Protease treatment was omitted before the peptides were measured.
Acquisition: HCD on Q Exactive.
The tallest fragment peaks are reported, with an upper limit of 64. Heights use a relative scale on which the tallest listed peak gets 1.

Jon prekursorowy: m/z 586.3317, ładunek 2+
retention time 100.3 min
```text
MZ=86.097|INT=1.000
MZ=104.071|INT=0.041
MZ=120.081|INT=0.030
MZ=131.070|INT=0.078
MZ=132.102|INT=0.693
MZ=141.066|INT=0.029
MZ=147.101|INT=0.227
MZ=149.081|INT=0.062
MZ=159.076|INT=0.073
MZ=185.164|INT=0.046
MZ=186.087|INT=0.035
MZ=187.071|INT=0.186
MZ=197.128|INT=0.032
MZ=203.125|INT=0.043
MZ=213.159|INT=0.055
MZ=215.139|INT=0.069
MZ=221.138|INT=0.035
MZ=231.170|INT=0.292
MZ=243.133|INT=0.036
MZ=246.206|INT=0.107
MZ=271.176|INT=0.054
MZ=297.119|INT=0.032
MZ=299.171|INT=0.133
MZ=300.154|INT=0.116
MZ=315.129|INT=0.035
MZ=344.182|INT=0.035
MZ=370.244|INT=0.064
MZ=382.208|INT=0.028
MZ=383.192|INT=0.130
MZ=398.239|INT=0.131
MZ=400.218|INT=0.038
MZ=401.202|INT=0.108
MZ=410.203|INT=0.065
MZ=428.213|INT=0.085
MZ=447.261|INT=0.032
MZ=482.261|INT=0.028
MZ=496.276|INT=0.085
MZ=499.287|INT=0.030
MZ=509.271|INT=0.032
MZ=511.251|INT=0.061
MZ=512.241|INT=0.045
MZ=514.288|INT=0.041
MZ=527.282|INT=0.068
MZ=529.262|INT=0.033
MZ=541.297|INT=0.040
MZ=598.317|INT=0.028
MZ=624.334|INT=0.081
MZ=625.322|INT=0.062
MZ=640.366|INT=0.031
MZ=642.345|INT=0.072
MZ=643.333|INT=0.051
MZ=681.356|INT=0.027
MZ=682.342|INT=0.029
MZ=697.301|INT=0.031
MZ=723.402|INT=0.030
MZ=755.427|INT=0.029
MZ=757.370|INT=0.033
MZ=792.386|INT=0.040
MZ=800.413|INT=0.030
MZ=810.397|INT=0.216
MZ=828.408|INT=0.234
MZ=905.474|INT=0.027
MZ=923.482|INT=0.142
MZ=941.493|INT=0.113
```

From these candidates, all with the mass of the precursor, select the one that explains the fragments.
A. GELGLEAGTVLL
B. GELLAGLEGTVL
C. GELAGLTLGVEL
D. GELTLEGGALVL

D, namely GELTLEGGALVL. Matches (b and y ions) = 4 for A, 6 for B, 7 for C and 10 for D.

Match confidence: 99%
Ions assigned: 86.097 (imm. L/I), 132.102 (y(1)), 159.076 (a(2)), 186.087 (int(GGA)), 187.071 (b(2)), 197.128 (int(LT-H2O)), 213.159 (y(2)-H2O), 215.139 (int(LT)), 231.170 (y(2)), 243.133 (int(EL)), 299.171 (int(GGAL)), 300.154 (b(3)), 315.129 (int(EGGA)), 344.182 (int(ELT)), 383.192 (b(4)-H2O), 401.202 (b(4)), 496.276 (b(5)-H2O), 514.288 (b(5)), 625.322 (b(6)-H2O), 640.366 (y(7)-H2O), 643.333 (b(6)), 682.342 (b(7)-H2O), 757.370 (b(8)), 800.413 (a(9)), 810.397 (b(9)-H2O), 828.408 (b(9)), 923.482 (b(10)-H2O), 941.493 (b(10))